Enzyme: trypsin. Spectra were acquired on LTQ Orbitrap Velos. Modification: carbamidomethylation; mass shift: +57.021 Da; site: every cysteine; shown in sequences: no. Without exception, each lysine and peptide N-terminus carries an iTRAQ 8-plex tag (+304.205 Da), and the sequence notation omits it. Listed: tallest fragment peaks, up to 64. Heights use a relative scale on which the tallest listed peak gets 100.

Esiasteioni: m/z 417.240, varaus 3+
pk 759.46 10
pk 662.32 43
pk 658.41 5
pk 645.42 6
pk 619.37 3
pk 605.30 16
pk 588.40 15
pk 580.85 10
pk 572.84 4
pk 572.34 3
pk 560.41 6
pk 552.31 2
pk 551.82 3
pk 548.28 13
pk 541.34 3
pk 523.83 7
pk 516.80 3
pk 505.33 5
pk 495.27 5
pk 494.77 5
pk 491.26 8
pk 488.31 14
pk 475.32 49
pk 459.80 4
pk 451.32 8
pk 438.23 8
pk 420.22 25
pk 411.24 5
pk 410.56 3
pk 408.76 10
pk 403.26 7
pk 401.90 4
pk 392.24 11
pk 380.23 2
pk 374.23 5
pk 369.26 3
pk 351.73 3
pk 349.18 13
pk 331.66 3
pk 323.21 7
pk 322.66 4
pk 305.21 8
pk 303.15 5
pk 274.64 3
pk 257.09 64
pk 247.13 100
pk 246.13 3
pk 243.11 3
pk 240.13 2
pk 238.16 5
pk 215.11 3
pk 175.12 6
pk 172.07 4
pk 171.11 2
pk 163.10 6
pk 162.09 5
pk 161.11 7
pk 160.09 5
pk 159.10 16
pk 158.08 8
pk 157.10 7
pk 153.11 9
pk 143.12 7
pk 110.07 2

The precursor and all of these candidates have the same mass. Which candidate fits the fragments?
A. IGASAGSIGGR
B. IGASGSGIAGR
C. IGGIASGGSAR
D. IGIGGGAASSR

Option D: IGIGGGAASSR. The counts of b and y ions that match are 2 for A, 2 for B, 5 for C and 15 for D.

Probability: 99%
Labelled peaks: 172.07 [GGG internal], 175.12 [y1], 243.11 [GGGA internal], 246.13 [y5++], 274.64 [y6++], 303.15 [y7++], 322.66 [y8-H2O++], 331.66 [y8++], 349.18 [y3], 411.24 [parent-H2O+++], 420.22 [y4], 475.32 [b2], 491.26 [y5], 548.28 [y6], 560.41 [a3], 588.40 [b3], 605.30 [y7], 645.42 [b4], 662.32 [y8], 759.46 [b6]